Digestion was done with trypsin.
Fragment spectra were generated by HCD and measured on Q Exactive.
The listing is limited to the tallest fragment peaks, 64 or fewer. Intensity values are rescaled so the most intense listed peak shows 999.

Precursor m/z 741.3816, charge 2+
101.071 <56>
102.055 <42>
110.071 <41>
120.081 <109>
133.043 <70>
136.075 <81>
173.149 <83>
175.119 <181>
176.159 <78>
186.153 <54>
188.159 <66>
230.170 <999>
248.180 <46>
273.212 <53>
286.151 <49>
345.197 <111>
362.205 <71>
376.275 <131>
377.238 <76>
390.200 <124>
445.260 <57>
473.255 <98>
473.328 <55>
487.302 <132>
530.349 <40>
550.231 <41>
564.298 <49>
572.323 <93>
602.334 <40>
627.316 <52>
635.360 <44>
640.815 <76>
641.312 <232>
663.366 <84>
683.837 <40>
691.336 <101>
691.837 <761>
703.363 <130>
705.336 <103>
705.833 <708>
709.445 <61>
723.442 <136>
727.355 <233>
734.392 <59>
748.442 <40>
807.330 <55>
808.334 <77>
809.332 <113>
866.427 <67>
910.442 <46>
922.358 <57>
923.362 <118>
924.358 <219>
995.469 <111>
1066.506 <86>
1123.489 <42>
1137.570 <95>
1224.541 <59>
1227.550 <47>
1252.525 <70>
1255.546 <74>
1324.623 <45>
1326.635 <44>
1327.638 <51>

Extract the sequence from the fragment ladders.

For precursor m/z 741.3816 and charge 2+: neutral mass 1480.749 Da.

y series, C-terminal residue first, counted from water plus a proton (19.018):
y1 175.119: +156.101 = R
y? 487.302: +312.183 = perhaps R + R
y? 910.442: +423.140 = a stretch that the mass alone does not identify
y? 1137.570: +227.128 = perhaps A + R, or L/I + N, or Q + V (order unknown)
Between the last y ion and the whole peptide (MH+): 344.19 = D with the terminal +229.16

Start at 1.007 (a proton) and follow the b series from the N-terminus:
b1 345.197: +344.190 = D with the terminal +229.16
b2 473.255: +128.058 = Q
b3 572.323: +99.068 = V
b4 703.363: +131.040 = M
b5 866.427: +163.064 = Y
b6 995.469: +129.042 = E
b7 1066.506: +71.037 = A
Final b -> MH+ less water: 397.24 = a stretch that the mass alone does not identify

Joining the ladders at b 1066.506 and y 175.119: 241.14 = perhaps L/I + Q (order unknown)

From these steps alone: [TMT6plex]-DQVMYEA{241.14}R.

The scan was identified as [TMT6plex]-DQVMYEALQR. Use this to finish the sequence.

LQ weighs 241.143, for the gap of 241.14.
Peptide mass: 1480.755 Da (calculated).

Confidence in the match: near certain
Annotated peaks: 230.170 -> intact tag; 175.119 -> y1; 487.302 -> y4; 703.363 -> b4; 995.469 -> b6; 345.197 -> b1; 473.255 -> b2; 1137.570 -> y9; 572.323 -> b3; 1066.506 -> b7; 136.075 -> imm. Y; 866.427 -> b5; 445.260 -> a2; 101.071 -> imm. Q; 286.151 -> y2-NH3; 910.442 -> y7; 102.055 -> imm. E